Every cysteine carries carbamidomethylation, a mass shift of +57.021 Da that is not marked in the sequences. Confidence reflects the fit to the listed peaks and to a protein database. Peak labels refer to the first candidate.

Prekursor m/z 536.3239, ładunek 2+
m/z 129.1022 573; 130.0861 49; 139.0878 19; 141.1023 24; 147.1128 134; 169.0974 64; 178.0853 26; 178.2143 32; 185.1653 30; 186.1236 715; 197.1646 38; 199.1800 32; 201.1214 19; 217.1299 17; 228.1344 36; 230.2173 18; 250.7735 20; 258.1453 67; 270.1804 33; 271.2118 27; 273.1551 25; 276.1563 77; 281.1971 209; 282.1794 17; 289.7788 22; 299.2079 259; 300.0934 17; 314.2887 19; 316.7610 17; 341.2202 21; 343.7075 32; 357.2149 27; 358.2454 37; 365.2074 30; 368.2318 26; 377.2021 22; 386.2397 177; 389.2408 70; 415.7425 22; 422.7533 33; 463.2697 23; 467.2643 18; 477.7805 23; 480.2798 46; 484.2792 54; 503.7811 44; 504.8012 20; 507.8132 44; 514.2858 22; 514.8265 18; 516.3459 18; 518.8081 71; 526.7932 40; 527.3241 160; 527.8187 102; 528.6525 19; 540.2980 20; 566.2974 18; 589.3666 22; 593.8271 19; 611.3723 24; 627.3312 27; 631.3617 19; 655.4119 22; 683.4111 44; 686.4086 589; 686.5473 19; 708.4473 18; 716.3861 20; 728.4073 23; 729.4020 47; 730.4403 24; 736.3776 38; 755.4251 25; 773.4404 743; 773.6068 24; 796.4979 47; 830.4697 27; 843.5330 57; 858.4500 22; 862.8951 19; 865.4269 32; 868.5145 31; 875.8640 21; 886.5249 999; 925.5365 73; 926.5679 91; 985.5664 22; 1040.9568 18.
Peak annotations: 147.1128 y1 | 276.1563 y2 | 389.2408 y3 | 686.4086 y6 | 343.7075 y6^2+ | 773.4404 y7 | 886.5249 y8 | 507.8132 y9^2+ | 186.1236 b2 | 299.2079 b3 | 386.2397 b4 | 683.4111 b7 | 796.4979 b8 | 925.5365 b9 | 463.2697 b9^2+ | 129.1022 y1-H2O | 130.0861 y1-NH3 | 258.1453 y2-H2O | 755.4251 y7-H2O | 868.5145 y8-H2O | 169.0974 b2-NH3 | 281.1971 b3-H2O | 282.1794 b3-NH3 | 368.2318 b4-H2O | 271.2118 a3 | 358.2454 a4 | 655.4119 a7 | 527.3241 precursor-H2O^2+ | 201.1214 internal LS
Interpretation: GKLSPSIIEK
Reliability: 99%
Mods: none
Chemical formula: C48H86N12O15
Calculated mass: 1070.6336 Da
Matched intensity: 75%
Observed mass: 1070.633 Da
Residues the ladder does not order: P5-I7

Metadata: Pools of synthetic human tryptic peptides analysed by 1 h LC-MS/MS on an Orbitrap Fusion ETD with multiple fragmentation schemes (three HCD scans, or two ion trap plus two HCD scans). Fragmentation | HCD. The peptides are synthetic standards.